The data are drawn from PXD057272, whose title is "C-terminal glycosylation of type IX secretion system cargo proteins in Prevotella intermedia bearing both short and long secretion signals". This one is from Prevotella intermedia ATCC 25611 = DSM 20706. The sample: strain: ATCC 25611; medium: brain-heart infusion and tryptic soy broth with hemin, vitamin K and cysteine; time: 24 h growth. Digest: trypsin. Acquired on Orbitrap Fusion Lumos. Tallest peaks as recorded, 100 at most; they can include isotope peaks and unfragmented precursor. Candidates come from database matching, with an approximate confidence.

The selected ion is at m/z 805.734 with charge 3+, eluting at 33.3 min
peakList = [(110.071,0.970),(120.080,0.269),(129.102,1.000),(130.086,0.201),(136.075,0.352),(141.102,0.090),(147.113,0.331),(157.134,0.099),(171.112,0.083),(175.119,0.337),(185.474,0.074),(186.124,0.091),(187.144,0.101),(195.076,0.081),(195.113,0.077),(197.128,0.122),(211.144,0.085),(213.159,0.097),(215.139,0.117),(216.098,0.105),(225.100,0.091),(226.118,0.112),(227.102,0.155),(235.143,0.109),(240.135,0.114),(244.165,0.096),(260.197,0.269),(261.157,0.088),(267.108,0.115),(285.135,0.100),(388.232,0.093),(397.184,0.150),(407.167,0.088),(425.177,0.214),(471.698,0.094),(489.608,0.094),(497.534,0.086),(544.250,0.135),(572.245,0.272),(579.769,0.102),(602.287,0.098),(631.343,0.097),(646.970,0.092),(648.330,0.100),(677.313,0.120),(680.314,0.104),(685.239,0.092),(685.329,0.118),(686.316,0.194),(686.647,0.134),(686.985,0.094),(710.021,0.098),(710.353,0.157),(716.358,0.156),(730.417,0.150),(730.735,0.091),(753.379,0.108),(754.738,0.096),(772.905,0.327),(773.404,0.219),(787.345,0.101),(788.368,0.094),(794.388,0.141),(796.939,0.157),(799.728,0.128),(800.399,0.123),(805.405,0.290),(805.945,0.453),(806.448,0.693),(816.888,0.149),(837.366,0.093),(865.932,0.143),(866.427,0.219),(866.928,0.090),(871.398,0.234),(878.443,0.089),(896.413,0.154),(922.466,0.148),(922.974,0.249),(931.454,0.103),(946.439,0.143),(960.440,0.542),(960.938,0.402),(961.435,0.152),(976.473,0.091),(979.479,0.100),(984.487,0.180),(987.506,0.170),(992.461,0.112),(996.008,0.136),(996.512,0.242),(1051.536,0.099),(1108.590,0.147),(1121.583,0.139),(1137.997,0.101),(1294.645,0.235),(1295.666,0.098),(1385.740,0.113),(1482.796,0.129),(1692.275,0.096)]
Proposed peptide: GTEHFLADIHGEHEAFQHVLK
How sure: 99%
Other candidates: none in contention
PTMs: none | Chemical formula: C109H159N31O32 | Calculated mass: 2414.1767 Da | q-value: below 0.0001 | Organism: Prevotella intermedia | Neutral mass: 2414.180 Da | Order taken from the database: G1-H4, A7-D8, G11-E12, H13-E14, A15-F16, H18-V19
Fragment ions: 110.071 -> immonium H; 120.080 -> immonium F; 129.102 -> y(1)-H2O; 130.086 -> y(1)-NH3; 147.113 -> y(1); 260.197 -> y(2); 397.184 -> a(4); 407.167 -> b(4)-H2O; 425.177 -> b(4); 544.250 -> a(5); 572.245 -> b(5); 685.329 -> b(6); 716.358 -> y(12)++; 772.905 -> y(13)++; 773.404 -> y(13)++ isotope; 787.345 -> b(14)++; 799.728 -> precursor-H2O+++; 865.932 -> y(15)++; 866.427 -> y(15)++ isotope; 866.928 -> y(15)++ 2nd isotope; 871.398 -> b(8); 896.413 -> b(16)++; 922.466 -> y(16)++; 922.974 -> y(16)++ isotope; 960.440 -> b(17)++; 960.938 -> b(17)++ isotope; 961.435 -> b(17)++ 2nd isotope; 984.487 -> b(9); 987.506 -> y(17)-NH3++; 996.008 -> y(17)++; 996.512 -> y(17)++ isotope; 1108.590 -> y(9); 1294.645 -> y(11)